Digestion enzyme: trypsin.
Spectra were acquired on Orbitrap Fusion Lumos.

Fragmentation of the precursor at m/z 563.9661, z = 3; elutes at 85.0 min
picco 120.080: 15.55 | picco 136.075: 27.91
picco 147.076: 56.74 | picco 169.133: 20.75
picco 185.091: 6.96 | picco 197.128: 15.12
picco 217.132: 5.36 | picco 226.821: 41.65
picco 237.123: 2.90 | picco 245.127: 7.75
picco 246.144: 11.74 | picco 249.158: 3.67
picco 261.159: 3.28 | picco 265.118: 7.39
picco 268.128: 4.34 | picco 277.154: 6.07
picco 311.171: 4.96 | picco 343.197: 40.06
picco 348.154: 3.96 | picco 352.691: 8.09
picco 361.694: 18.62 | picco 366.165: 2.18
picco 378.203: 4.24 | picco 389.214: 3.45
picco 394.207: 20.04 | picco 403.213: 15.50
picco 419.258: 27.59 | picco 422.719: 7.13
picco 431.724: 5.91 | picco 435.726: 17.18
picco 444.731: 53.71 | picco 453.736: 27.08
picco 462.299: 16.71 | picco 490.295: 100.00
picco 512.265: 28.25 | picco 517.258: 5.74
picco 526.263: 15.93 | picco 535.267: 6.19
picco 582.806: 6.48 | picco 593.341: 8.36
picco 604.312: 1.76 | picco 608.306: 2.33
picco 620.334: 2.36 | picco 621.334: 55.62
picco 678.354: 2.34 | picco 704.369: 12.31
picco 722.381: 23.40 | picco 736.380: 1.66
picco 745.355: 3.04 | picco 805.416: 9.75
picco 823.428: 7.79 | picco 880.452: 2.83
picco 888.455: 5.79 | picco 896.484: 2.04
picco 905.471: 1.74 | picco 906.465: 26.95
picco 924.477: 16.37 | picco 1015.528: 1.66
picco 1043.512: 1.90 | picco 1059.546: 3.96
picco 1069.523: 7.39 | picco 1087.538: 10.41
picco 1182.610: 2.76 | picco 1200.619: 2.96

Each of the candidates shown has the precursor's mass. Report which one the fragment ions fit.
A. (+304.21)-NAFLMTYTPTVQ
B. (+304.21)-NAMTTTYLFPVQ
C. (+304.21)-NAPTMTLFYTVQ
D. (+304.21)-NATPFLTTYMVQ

Answer: B
b and y ions matched in the spectrum: 5 for A, 11 for B, 5 for C and 5 for D.

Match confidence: firm, 99%
Marked peaks:
| m/z | ion |
|---|---|
| 490.295 | b2 |
| 147.076 | y1 |
| 621.334 | b3 |
| 343.197 | y3 |
| 136.075 | imm. Y |
| 419.258 | b1 |
| 906.465 | b6-18 |
| 722.381 | b4 |
| 169.133 | int. PV-28 |
| 462.299 | a2 |
| 924.477 | b6 |
| 120.080 | imm. F |
| 197.128 | int. PV |
| 704.369 | b4-18 |
| 246.144 | y2 |
| 1087.538 | b7 |
| 805.416 | b5-18 |
| 593.341 | a3 |
| 823.428 | b5 |
| 245.127 | int. FP |
| 1069.523 | b7-18 |
| 265.118 | int. TY |
| 277.154 | int. YL |
| 217.132 | int. FP-28 |
| 378.203 | int. TYL |
| 348.154 | int. TTY-18 |
| 1059.546 | a7 |
| 249.158 | int. YL-28 |
| 261.159 | int. LF |
| 1200.619 | b8 |
| 237.123 | int. TY-28 |
| 1182.610 | b8-18 |
| 366.165 | int. TTY |
| 896.484 | a6 |
| 604.312 | b3-17 |